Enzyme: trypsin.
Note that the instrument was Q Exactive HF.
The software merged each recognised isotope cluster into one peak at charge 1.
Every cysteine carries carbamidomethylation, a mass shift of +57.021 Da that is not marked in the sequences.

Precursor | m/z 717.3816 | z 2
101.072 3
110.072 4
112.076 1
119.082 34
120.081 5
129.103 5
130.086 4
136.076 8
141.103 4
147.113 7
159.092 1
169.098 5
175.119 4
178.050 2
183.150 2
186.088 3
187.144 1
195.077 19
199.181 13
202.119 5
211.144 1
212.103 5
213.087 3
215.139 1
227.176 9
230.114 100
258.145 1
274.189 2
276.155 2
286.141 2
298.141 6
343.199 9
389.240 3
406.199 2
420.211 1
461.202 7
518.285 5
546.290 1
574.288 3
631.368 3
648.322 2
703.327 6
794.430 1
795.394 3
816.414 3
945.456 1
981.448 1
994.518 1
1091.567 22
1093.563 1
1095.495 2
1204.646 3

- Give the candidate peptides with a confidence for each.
  TQLPAEYIELEK [0.99]

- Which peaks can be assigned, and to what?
  230.114 b2; 1091.567 y9; 343.199 b3; 136.076 imm. Y; 147.113 y1; 461.202 int PAEY; 703.327 int PAEYIE; 298.141 int PAE; 202.119 a2; 518.285 y4; 169.098 int PA; 129.103 y1-H2O; 212.103 b2-H2O; 130.086 y1-NH3; 141.103 int PA-CO; 1204.646 y10; 631.368 y5; 389.240 y3; 574.288 int PAEYI; 213.087 b2-NH3; 101.072 imm. Q; 183.150 int LP-CO; 406.199 int EYI; 276.155 y2; 211.144 int LP; 546.290 y9²⁺; 258.145 y2-H2O; 794.430 y6; 994.518 y8

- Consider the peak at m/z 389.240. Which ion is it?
  m/z 389.240: y3, the last 3 residues (LEK), charge 1+.

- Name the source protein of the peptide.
  BAR domain-containing protein (SMACR_12585, A0A8S9A0N5), residues 40 to 51.

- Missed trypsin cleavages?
  No site was missed.